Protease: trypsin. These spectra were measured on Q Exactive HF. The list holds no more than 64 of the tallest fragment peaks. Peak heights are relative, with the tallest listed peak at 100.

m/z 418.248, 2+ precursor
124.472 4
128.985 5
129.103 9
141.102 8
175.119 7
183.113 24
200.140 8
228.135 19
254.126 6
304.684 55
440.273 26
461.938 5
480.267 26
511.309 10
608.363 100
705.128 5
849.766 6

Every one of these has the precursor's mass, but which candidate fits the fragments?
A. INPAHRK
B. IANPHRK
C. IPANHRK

A.

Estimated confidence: high
Matched peaks:
- 129.10: y1-H2O
- 200.14: a2
- 228.14: b2
- 304.68: y5^2
- 440.27: y3
- 511.31: y4
- 608.36: y5